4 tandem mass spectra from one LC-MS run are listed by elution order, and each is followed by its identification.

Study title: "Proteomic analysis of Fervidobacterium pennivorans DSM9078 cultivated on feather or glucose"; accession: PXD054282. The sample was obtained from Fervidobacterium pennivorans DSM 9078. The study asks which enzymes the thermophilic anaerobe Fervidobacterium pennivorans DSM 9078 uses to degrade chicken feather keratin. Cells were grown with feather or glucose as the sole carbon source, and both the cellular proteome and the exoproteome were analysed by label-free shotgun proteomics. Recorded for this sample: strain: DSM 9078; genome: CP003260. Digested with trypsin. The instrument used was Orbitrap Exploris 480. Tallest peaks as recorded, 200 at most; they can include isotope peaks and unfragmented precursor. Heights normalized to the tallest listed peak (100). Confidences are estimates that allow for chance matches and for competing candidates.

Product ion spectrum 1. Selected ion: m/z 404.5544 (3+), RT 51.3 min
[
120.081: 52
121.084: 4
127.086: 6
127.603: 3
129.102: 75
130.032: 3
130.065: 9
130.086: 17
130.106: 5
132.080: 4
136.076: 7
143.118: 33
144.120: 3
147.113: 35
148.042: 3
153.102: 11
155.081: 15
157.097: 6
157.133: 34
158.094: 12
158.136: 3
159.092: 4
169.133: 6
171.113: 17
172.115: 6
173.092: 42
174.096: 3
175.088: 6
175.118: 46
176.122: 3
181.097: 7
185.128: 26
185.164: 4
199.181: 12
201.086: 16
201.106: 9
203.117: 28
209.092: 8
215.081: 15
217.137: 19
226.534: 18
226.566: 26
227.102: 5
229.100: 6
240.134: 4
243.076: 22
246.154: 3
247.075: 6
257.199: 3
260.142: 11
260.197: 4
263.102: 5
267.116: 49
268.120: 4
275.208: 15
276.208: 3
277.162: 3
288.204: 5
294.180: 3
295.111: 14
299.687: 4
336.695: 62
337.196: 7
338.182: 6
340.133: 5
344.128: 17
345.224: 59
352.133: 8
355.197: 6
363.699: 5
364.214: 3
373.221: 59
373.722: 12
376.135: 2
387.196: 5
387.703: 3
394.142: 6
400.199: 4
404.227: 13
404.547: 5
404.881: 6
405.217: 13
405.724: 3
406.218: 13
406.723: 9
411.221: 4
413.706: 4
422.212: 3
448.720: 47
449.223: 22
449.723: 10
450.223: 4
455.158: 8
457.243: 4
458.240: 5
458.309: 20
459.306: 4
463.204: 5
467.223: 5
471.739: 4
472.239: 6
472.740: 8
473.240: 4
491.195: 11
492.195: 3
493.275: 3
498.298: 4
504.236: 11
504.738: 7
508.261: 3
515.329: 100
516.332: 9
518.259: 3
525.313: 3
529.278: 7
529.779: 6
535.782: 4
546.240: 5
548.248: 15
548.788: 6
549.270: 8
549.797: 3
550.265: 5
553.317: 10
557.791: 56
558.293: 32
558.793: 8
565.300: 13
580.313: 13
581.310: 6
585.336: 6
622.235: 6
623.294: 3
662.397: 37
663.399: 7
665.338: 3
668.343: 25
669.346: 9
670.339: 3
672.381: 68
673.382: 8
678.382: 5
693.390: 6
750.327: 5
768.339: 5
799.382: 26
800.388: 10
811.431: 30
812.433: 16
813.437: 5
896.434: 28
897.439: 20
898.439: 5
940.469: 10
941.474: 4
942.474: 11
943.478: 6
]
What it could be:
  VGIMPEKYFK | 0.99
Formula: C58H90N12O14S; Monoisotopic mass: 1210.6420 Da; Intensity explained: 15%; Cleavages seen: 7 of 9; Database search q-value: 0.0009; Taxon: Fervidobacterium pennivorans
Marked peaks:
m/z 147.113: y1
m/z 294.180: y2
m/z 457.243: y3
m/z 585.336: y4
m/z 811.431: y6
m/z 406.218: y6++
m/z 942.474: y7
m/z 471.739: y7++
m/z 157.097: b2
m/z 130.086: y1-NH3
m/z 129.102: a2
m/z 120.081: imm F
m/z 136.076: imm Y
m/z 121.084: imm F isotope
m/z 406.723: y6++ isotope
m/z 812.433: y6 isotope
m/z 813.437: y6 2nd isotope
m/z 943.478: y7 isotope
Likely also present: M[Oxidation]FGIGIR [z=2] - y1 175.118, y2 288.204, b2 295.111, y3 345.224, b3 352.133, y4 458.309, y5 515.329, y6 662.397

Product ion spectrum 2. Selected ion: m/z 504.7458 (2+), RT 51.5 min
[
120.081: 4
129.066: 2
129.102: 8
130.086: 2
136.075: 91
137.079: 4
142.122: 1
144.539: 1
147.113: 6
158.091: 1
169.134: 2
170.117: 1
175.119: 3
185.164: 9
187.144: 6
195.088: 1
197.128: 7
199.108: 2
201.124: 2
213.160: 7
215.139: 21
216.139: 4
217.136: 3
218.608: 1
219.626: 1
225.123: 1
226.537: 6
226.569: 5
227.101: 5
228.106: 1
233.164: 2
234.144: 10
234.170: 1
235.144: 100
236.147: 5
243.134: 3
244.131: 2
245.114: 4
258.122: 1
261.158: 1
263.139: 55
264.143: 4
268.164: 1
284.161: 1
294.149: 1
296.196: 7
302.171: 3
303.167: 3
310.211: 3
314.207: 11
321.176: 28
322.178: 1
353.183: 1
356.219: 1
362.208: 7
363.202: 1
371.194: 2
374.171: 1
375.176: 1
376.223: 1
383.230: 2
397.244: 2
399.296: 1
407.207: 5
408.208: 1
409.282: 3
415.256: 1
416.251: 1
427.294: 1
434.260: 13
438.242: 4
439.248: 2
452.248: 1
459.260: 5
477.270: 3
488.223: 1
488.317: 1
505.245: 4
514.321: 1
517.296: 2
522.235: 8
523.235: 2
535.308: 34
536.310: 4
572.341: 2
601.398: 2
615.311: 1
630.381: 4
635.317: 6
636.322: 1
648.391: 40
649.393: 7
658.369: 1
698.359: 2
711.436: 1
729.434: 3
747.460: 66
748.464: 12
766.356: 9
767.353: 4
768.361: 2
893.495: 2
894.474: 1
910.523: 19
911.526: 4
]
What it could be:
  EIMIDTMR | 0.90
Formula: C41H73N11O14S2; Monoisotopic mass: 1007.4780 Da; Intensity explained: 9%; Cleavages seen: 5 of 7; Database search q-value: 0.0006; Taxon: Fervidobacterium pennivorans
Marked peaks:
m/z 175.119: y1
m/z 407.207: y3
m/z 522.235: y4
m/z 635.317: y5
m/z 766.356: y6
m/z 243.134: b2
m/z 374.171: b3
m/z 158.091: y1-NH3
m/z 225.123: b2-H2O
m/z 215.139: a2
m/z 408.208: y3 isotope
m/z 523.235: y4 isotope
m/z 636.322: y5 isotope
m/z 767.353: y6 isotope
m/z 768.361: y6 2nd isotope
Likely also present: VYVITISSK [z=2] - y1 147.113, y2 234.144, b2 263.139, y3 321.176, b3 362.208, y4 434.260, y5 535.308, y6 648.391, y7 747.460, y8 910.523

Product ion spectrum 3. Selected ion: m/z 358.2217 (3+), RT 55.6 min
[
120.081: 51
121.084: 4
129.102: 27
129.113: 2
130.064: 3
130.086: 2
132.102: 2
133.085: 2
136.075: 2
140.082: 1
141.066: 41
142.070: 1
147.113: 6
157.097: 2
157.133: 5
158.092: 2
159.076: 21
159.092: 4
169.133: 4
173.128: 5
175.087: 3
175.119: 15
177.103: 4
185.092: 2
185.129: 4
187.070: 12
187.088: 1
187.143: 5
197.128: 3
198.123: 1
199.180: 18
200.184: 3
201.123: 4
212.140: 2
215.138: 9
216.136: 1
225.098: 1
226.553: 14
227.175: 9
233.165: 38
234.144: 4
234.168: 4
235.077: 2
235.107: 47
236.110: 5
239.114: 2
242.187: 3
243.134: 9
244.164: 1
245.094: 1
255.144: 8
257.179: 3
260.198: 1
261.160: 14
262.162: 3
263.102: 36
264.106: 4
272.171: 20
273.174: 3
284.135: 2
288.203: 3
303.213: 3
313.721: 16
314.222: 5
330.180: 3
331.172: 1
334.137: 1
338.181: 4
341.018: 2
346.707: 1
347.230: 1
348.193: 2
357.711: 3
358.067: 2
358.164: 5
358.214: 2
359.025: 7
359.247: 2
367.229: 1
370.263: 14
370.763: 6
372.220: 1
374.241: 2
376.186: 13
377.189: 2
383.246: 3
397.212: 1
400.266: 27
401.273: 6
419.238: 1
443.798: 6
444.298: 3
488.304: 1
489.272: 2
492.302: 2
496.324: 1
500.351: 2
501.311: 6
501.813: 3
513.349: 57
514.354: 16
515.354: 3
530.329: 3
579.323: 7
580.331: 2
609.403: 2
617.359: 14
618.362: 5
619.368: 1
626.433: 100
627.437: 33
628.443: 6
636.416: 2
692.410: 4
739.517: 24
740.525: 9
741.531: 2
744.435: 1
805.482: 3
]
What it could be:
  ADFILLKPR | 0.99
Formula: C51H85N13O12; Monoisotopic mass: 1071.6441 Da; Intensity explained: 71%; Cleavages seen: 8 of 8; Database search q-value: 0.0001; Taxon: Fervidobacterium pennivorans
Marked peaks:
m/z 175.119: y1
m/z 272.171: y2
m/z 400.266: y3
m/z 513.349: y4
m/z 257.179: y4++
m/z 626.433: y5
m/z 313.721: y5++
m/z 739.517: y6
m/z 370.263: y6++
m/z 443.798: y7++
m/z 501.311: y8++
m/z 187.070: b2
m/z 334.137: b3
m/z 158.092: y1-NH3
m/z 255.144: y2-NH3
m/z 496.324: y4-NH3
m/z 609.403: y5-NH3
m/z 492.302: y8-H2O++
m/z 159.076: a2
m/z 199.180: internal IL-CO
m/z 227.175: internal IL
m/z 233.165: internal FI-CO
m/z 235.107: internal DF-CO
m/z 242.187: internal LK
m/z 261.160: internal FI
m/z 263.102: internal DF
m/z 374.241: internal FIL
m/z 376.186: internal DFI
m/z 489.272: internal DFIL
m/z 120.081: imm F
m/z 129.113: imm R
m/z 121.084: imm F isotope
m/z 200.184: internal IL-CO isotope
m/z 234.168: internal FI-CO isotope
m/z 236.110: internal DF-CO isotope
m/z 262.162: internal FI isotope
m/z 264.106: internal DF isotope
m/z 273.174: y2 isotope
m/z 314.222: y5++ isotope
m/z 370.763: y6++ isotope
m/z 377.189: internal DFI isotope
m/z 401.273: y3 isotope
m/z 444.298: y7++ isotope
m/z 501.813: y8++ isotope
m/z 514.354: y4 isotope
m/z 515.354: y4 2nd isotope
m/z 627.437: y5 isotope
m/z 628.443: y5 2nd isotope
m/z 740.525: y6 isotope
m/z 741.531: y6 2nd isotope

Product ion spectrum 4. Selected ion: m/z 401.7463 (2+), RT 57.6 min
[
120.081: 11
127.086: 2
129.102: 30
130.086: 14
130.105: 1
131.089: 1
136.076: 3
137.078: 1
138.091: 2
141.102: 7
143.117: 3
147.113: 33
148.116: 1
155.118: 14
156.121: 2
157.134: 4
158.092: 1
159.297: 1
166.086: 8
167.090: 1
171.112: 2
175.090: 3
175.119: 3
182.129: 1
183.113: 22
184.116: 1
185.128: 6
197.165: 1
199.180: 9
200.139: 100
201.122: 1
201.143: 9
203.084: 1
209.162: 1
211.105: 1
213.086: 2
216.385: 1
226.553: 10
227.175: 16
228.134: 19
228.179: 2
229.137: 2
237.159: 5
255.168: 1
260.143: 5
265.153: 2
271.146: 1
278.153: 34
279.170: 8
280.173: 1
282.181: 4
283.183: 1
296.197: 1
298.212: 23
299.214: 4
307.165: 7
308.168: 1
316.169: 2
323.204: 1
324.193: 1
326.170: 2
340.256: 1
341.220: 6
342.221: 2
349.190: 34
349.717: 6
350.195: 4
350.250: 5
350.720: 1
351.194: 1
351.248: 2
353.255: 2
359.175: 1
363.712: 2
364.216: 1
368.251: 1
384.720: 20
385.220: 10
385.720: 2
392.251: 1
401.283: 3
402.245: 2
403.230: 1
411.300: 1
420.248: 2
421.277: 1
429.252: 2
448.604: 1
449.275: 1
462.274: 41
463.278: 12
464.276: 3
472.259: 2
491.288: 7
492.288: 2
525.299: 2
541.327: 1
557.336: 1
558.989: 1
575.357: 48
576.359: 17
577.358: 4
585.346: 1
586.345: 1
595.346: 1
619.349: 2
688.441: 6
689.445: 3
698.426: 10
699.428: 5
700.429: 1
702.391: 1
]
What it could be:
  NLLLAMK | 0.99
Formula: C36H67N9O9S; Monoisotopic mass: 801.4782 Da; Intensity explained: 68%; Cleavages seen: 6 of 6; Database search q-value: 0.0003; Taxon: Fervidobacterium pennivorans
Marked peaks:
m/z 147.113: y1
m/z 278.153: y2
m/z 349.190: y3
m/z 462.274: y4
m/z 575.357: y5
m/z 688.441: y6
m/z 228.134: b2
m/z 341.220: b3
m/z 129.102: y1-H2O
m/z 130.086: y1-NH3
m/z 260.143: y2-H2O
m/z 211.105: b2-NH3
m/z 323.204: b3-H2O
m/z 324.193: b3-NH3
m/z 200.139: a2
m/z 157.134: internal LA-CO
m/z 175.090: internal AM-CO
m/z 185.128: internal LA
m/z 199.180: internal LL-CO
m/z 203.084: internal AM
m/z 227.175: internal LL
m/z 298.212: internal LLA
m/z 316.169: internal LAM
m/z 340.256: internal LLL
m/z 429.252: internal LLAM
m/z 130.105: y1-H2O isotope
m/z 131.089: y1-NH3 isotope
m/z 148.116: y1 isotope
m/z 201.143: a2 isotope
m/z 228.179: internal LL isotope
m/z 229.137: b2 isotope
m/z 299.214: internal LLA isotope
m/z 342.221: b3 isotope
m/z 350.195: y3 isotope
m/z 463.278: y4 isotope
m/z 576.359: y5 isotope
m/z 577.358: y5 2nd isotope
m/z 689.445: y6 isotope